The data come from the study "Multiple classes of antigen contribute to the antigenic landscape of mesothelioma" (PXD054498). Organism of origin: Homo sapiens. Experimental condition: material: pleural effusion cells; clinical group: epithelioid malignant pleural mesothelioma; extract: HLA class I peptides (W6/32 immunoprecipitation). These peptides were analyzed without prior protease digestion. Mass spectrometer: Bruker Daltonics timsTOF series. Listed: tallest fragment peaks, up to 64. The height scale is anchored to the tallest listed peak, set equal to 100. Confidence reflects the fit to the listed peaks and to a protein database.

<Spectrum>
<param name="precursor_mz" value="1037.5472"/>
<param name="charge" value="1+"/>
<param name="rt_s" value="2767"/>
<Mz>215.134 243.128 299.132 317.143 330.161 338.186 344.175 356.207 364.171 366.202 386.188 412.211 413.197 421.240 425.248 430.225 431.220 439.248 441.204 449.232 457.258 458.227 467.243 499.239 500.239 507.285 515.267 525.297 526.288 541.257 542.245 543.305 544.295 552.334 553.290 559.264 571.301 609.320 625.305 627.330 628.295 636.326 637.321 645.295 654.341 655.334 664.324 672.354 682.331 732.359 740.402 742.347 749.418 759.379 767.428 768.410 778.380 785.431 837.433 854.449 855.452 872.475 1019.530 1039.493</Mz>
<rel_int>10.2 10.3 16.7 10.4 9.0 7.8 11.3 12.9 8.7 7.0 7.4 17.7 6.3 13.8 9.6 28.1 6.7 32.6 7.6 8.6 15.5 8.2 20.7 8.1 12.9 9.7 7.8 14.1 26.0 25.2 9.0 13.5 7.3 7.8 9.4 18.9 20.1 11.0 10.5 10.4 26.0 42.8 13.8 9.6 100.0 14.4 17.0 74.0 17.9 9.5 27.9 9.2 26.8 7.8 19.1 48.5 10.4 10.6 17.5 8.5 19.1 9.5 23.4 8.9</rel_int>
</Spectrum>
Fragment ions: 366.202 is y3 +LSF; 467.243 is y4 +T; 682.331 is y6 +TN; 243.128 is b2 +EI; 356.207 is b3 +I; 457.258 is b4 +T; 571.301 is b5 +N; 672.354 is b6 +T; 785.431 is b7 +L; 872.475 is b8 +S; 449.232 is y4-18; 664.324 is y6-18; 778.380 is y7-17; 439.248 is b4-18; 553.290 is b5-18; 654.341 is b6-18; 655.334 is b6-17; 767.428 is b7-18; 768.410 is b7-17; 854.449 is b8-18; 855.452 is b8-17; 215.134 is a2; 543.305 is a5; 1019.530 is parent-18; 299.132 is int(TNT-18); 317.143 is int(TNT); 430.225 is int(ITNT)
Rank 1: EIITNTLSF, near certain, 99%
Monoisotopic mass: 1036.5441 Da
Precursor mass error: -4.0 ppm
Share of listed intensity explained: 54%
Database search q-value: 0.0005
From protein: Thromboxane-A synthase (TBXAS1, P24557)
Species: Homo sapiens
Residues whose order the peaks leave open: E1-I2